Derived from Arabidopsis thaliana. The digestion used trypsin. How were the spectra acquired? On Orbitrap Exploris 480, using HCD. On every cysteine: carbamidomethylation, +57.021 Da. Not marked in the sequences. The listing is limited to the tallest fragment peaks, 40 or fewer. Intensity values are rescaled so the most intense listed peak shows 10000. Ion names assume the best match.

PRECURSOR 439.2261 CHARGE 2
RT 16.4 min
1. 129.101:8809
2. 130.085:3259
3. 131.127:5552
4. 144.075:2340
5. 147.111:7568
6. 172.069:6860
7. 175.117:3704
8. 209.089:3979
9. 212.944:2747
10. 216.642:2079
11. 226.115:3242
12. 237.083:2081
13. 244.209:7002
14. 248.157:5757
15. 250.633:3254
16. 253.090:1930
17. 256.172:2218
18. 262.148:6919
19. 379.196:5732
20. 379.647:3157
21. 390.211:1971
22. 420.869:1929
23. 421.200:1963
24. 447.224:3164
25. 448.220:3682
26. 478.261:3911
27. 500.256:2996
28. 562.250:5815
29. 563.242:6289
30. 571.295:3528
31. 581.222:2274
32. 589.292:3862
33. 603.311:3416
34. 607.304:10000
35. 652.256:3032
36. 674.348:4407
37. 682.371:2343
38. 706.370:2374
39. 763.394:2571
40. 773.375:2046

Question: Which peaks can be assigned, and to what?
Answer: y1 +K 147.111, y2 +T 248.157, y3 +M 379.196, y4 +V 478.261, y5 +E 607.304, y6 +V 706.370, y7 +G 763.394, b2 +NG 172.069, y1-H2O 129.101, y1-NH3 130.085, y5-H2O 589.292, a2 144.075

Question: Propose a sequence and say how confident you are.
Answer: {"NGVEVMTK": "99%"}
Likely interfering peptide: RVPM[Oxidation]AAAGNGLSR, charge 3, m/z 439.23; its peaks: y1 175.117, b2 256.172, y2 262.148, b4 500.256, b5 571.295, y6 603.311, y7 674.348